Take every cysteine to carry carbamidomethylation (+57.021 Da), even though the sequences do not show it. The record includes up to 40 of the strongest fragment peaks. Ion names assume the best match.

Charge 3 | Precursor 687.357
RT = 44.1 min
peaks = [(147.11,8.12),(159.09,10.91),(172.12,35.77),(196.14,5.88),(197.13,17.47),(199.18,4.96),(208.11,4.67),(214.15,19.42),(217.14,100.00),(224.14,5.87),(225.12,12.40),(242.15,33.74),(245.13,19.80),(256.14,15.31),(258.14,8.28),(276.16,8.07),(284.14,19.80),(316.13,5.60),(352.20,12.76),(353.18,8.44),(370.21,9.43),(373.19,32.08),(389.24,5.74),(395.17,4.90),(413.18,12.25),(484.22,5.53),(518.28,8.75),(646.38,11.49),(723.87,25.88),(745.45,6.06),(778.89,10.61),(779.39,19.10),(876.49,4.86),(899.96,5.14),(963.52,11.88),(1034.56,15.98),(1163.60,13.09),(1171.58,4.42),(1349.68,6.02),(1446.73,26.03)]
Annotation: 147.11: y_1 +K, 276.16: y_2 +E, 389.24: y_3 +I, 518.28: y_4 +E, 646.38: y_5 +K, 745.45: y_6 +V, 876.49: y_7 +M, 963.52: y_8 +S, 1034.56: y_9 +A, 1163.60: y_10 +E, 1349.68: y_11 +W, 1446.73: y_12 +P, 723.87: y_12²⁺, 245.13: b_2 +MI, 373.19: b_3 +Q, 258.14: y_2-H2O, 778.89: y_13-H2O²⁺, 779.39: y_13-NH3²⁺, 899.96: y_15-NH3²⁺, 217.14: a_2, 214.15: internal IQ-CO, 242.15: internal IQ, 256.14: internal PW-CO, 284.14: internal PW, 316.13: internal WE, 370.21: internal QIQ, 395.17: internal PWE-H2O, 413.18: internal PWE, 484.22: internal PWEA, 159.09: immonium W
Interpretation: MIQIQPWEASMVKEIEK (prob. 99%)
Calculated mass: 2059.0482 Da
Observed mass: 2059.049 Da

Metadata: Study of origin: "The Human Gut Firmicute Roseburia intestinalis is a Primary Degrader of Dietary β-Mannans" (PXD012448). Material from Roseburia intestinalis L1-82 was analysed. Cleavage enzyme: trypsin. Recorded with HCD fragmentation (instrument: Q Exactive).